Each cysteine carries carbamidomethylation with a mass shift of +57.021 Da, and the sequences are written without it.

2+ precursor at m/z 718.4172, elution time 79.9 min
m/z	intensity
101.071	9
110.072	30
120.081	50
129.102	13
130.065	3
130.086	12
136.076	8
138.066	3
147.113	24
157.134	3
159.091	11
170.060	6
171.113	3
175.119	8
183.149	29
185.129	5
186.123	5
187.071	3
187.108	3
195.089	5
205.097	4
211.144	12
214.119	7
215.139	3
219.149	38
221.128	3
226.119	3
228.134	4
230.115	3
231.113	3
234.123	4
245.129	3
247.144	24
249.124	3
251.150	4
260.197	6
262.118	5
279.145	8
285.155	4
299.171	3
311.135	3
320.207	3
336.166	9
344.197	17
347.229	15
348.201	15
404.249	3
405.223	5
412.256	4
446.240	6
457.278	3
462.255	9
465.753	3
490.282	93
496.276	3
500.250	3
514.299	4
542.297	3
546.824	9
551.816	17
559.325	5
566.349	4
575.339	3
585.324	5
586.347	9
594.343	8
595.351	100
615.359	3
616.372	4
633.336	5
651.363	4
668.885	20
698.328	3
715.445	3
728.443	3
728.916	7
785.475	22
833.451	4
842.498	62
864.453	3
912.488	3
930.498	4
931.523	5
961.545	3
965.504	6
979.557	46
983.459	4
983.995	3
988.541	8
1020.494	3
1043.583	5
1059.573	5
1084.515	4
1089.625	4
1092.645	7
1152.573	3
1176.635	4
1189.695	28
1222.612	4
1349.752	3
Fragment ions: 147.11 (y1 +K); 260.20 (y2 +I); 347.23 (y3 +S); 462.26 (y4 +D); 575.34 (y5 +I); 785.48 (y7 +PL); 842.50 (y8 +G); 979.56 (y9 +H); 490.28 (y9++); 1092.65 (y10 +I); 546.82 (y10++); 1189.70 (y11 +P); 595.35 (y11++); 668.89 (y12++ +F); 247.14 (b2 +VF); 344.20 (b3 +P); 457.28 (b4 +I); 594.34 (b5 +H); 651.36 (b6 +G); 1176.64 (b11); 129.10 (y1-H2O); 130.09 (y1-NH3); 961.55 (y9-H2O); 586.35 (y11-H2O++); 219.15 (a2); 183.15 (PI-CO internal); 195.09 (HG internal); 211.14 (PI internal); 245.13 (FP internal); 251.15 (IH internal); 348.20 (PIH internal); 405.22 (PIHG internal); 615.36 (PIHGPL internal); 110.07 (imm H); 120.08 (imm F)
Match: VFPIHGPLIDSIK, 99%
Mods: none; Molecular formula: C69H110N16O17; Calculated monoisotopic mass: 1434.8235 Da; Backbone bonds with an ion: 11 of 12; Measured neutral mass: 1434.820 Da

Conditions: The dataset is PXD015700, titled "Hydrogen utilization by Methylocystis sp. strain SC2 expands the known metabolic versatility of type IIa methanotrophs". The sample analysed here came from Methylocystis hydrogenophila. Conditions of this sample: strain: SC2; material: cells. Enzyme used for proteolysis: trypsin. Analysis was carried out on Q Exactive.